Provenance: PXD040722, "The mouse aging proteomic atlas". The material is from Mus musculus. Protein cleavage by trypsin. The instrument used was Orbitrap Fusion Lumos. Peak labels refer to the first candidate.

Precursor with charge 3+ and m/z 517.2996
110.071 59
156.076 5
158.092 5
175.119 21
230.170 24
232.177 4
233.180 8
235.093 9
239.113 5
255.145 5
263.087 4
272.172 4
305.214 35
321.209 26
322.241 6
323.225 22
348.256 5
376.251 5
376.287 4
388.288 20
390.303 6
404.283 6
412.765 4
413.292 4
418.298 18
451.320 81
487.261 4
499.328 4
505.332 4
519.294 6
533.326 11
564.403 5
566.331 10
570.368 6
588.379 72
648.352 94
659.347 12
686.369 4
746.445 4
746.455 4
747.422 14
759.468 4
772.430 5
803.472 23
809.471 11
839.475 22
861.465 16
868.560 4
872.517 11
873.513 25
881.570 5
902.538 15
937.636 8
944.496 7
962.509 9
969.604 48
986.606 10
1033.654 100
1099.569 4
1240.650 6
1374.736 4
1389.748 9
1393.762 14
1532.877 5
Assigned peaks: 451.320 y1 | 588.379 y2 | 746.445 y4 | 803.472 y5 | 902.538 y6 | 533.326 b2 | 648.352 b3 | 747.422 b4 | 861.465 b6 | 962.509 b7 | 1099.569 b8 | 570.368 y2-18 | 944.496 b7-18 | 505.332 a2 | 239.113 int TH | 110.071 Imm-H | 305.214 intact tag
Candidate: (tmtpro)-DLDVGGTHK(tmtpro)
Conf.: fairly high
PTMs: a TMTpro tag on the N-terminus and a TMTpro tag on K9
Calculated monoisotopic mass: 1548.8757 Da
Bond coverage: 7 of 8
Taxon: Mus musculus
Precursor neutral mass: 1548.877 Da